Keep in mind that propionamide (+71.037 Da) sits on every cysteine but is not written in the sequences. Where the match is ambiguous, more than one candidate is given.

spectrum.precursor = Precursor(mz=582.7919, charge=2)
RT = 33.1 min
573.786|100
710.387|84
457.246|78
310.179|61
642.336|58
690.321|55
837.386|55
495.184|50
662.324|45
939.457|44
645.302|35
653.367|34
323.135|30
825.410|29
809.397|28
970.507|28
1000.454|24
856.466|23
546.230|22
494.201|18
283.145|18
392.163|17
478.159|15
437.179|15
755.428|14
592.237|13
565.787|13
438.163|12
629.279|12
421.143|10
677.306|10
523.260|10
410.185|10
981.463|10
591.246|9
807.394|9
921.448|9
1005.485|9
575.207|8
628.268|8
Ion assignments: p-H2O++ = 573.786, y_6 = 710.387, y_3 = 457.246, y_2 = 310.179, b_7-H2O = 690.321, b_8-H2O = 837.386, b_5-NH3 = 495.184, y_8 = 939.457, y_5 = 653.367, b_3-NH3 = 323.135, y_7 = 825.410, b_9-H2O = 1000.454, b_5-H2O = 494.201, b_4-H2O = 437.179, b_6-NH3 = 592.237, b_4-NH3 = 438.163, b_6-H2O = 591.246, y_7-H2O = 807.394, y_8-H2O = 921.448
Candidates:
- QPNDGPVFYK: 0.99
PTMs: none; Molecular formula: C54H77N13O16; Cleavages seen: 6 of 9; Protein match: CB1 cannabinoid receptor-interacting protein 1 (CNRIP1, Q96F85); Protein positions: 17-26; Neutral mass: 1163.569 Da; Cleavage: one end was not made by the enzyme

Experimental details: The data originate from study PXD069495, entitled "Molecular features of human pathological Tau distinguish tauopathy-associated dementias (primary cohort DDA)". Sample source (organism): Homo sapiens. Cortex homogenised, sarkosyl-insoluble fraction isolated by ultracentrifugation, FASP trypsin digestion with acrylamide alkylation, C18 desalting; nanoElute C18 90 min gradient on timsTOF Pro in DDA-PASEF mode. Sample details: material: cerebral cortex; clinical group: Alzheimer disease; extract: sarkosyl-insoluble fraction. Peptides were generated by digestion with trypsin. Measurements were performed with timsTOF Pro as the instrument.